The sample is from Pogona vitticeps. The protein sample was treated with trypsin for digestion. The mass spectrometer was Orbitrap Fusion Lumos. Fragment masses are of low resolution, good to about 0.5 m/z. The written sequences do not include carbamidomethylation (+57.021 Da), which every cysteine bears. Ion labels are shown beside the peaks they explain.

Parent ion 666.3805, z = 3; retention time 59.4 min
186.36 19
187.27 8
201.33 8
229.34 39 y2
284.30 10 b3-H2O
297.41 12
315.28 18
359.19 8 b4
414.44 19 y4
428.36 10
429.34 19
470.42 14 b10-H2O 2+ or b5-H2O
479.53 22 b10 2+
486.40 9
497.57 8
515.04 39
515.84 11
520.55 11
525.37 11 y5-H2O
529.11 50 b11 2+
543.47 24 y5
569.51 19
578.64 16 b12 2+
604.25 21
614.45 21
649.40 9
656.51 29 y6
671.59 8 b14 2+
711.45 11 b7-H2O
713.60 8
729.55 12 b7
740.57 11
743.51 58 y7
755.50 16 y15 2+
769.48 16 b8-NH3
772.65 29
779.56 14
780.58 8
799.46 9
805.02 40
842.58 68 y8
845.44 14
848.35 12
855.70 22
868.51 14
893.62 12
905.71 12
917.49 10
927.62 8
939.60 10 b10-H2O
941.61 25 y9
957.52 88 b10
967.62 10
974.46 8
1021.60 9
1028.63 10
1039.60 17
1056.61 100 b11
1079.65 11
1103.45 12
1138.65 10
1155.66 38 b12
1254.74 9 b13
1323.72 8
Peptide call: STLGEKLGGNVVVSLEGKPL
Confidence: confident
Molecular formula: C88H153N23O29; Explained intensity: 56%; Bonds covered: 11 of 19; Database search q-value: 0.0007; Protein match: Cofilin-2 isoform X1 (CFL2, A0A6J0V8T1); Taxon: Pogona vitticeps; Neutral mass: 1996.120 Da; Order taken from the database: S1-G4, K6-L7, G8-N10, G17-K18, P19-L20